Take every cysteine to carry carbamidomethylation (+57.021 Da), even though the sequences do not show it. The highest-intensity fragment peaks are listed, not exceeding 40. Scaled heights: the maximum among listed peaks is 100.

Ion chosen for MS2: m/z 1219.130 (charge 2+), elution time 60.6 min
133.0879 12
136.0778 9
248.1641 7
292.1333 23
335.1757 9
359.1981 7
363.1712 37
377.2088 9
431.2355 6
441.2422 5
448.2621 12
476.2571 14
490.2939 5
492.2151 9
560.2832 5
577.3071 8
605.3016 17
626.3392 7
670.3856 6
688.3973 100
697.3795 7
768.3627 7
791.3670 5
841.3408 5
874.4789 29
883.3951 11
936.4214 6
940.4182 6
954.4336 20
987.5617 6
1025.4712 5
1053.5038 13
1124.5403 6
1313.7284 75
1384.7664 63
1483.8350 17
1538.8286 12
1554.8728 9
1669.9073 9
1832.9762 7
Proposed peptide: AGYAIEYDAVAPTQLWPTLETK, 0.99
PTMs: none | Molecular formula: C113H169N25O35 | Bonds covered: 15 of 21 | Protein: tRNA uridine 5-carboxymethylaminomethyl modification enzyme MnmG (trmF, A0A1D2KGJ1) | Residues: 340-361 | Residues the ladder does not order: A1-Y3, P12-Q14, P17-T18, T21-K22
Peaks accounted for:
136.08 imm. Y
248.16 y2
292.13 b3
335.18 a4
359.20 y3-H2O
363.17 b4
377.21 y3
441.24 internal PTLE
448.26 a5
476.26 b5
490.29 y4
577.31 a6
605.30 b6
626.34 internal PTQLW
670.39 y6-H2O
688.40 y6
768.36 b7
874.48 y7
883.40 b8
936.42 b9-H2O
954.43 b9
987.56 y8
1053.50 b10
1124.54 b11
1313.73 y11
1384.77 y12
1483.84 y13
1554.87 y14
1669.91 y15
1832.98 y16

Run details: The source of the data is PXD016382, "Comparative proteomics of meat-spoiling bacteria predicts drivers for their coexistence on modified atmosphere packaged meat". Proteins were cut into peptides with trypsin. How were the spectra acquired? On Q Exactive HF-X, using HCD.